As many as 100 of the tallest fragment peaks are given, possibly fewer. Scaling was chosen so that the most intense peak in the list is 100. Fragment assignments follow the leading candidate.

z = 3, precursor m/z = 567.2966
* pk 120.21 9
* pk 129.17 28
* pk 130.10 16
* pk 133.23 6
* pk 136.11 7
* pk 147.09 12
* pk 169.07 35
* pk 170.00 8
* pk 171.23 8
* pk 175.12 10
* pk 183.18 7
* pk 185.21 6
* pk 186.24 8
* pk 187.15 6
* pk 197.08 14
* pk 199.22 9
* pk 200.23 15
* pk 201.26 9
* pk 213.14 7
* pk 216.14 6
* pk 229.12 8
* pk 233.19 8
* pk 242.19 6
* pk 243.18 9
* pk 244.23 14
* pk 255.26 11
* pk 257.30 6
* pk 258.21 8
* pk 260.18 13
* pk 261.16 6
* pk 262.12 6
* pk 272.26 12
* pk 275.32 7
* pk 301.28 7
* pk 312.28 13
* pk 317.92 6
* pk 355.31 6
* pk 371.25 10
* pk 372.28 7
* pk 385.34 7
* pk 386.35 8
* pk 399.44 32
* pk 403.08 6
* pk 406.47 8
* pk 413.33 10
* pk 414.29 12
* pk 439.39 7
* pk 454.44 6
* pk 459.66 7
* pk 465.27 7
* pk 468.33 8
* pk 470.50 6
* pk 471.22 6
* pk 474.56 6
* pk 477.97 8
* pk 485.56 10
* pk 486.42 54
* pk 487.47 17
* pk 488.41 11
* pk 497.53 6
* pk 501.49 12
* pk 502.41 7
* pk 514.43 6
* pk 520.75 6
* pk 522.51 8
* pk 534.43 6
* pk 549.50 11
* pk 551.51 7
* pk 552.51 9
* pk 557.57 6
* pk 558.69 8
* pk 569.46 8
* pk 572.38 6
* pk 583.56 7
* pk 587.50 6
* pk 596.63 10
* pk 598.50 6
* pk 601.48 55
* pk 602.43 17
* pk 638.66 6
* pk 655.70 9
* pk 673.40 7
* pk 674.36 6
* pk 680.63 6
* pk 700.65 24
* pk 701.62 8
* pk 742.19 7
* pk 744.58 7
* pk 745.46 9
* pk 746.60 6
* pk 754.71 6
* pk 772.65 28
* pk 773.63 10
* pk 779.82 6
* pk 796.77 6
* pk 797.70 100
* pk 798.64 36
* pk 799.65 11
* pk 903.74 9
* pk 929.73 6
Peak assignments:
175.12: y1+
272.26: y2+
385.34: y3+
486.42: y4+
601.48: y5+
797.70: y7+
399.44: y7++
514.43: y9++
186.24: b2+
301.28: b3+
414.29: b4+
501.49: b5+
673.40: b7+
772.65: b8+
903.74: b9+
255.26: y2-NH3+
700.65: y6+ or y13++
487.47: y4+ 13C
602.43: y5+ 13C
773.63: b8+ 13C
798.64: y7+ 13C
Top hit: GKDLSDGVMPVDTLPR, confident
Precursor mass error: +4.1 ppm
Explained intensity: 41%
Cleavages seen: 12 of 15
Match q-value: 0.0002

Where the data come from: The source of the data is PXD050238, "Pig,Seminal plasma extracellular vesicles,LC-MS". Sample origin: Sus scrofa domesticus. Experimental condition: strain: Yorkshire; material: seminal plasma extracellular vesicles; extract: ultracentrifugation-isolated vesicles, urea lysis, FASP trypsin digest. The proteins underwent trypsin digestion. MS instrument: Orbitrap Fusion | fragmentation: HCD. Fragment m/z values are accurate only to about 0.5.